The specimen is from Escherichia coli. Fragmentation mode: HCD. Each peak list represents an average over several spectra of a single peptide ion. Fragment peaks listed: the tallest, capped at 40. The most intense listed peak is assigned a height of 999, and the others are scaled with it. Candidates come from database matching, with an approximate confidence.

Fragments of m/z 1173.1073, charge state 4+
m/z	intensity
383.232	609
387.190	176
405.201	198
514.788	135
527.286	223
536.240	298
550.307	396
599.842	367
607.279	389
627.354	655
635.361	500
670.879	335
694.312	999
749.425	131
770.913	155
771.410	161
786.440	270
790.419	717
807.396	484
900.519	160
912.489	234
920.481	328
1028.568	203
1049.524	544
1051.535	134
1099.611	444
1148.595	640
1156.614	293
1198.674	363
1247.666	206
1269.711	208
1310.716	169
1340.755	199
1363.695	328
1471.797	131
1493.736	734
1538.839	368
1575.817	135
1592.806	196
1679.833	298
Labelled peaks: 387.190 [int EEK], 514.788 [b9++], 527.286 [b5-H2O], 550.307 [b10++], 599.842 [b11++], 635.361 [b12++], 670.879 [b13++], 770.913 [b15-H2O++], 771.410 [b15-NH3++], 786.440 [b7], 1028.568 [b9], 1099.611 [b10], 1198.674 [b11], 1269.711 [b12], 1340.755 [b13], 1471.797 [b14]
Suggested sequence: SITKDQIIEAVAAMSVMDVVELISAMEEKFGVSAAAAVAVAAGPVEA (prob. 0.60)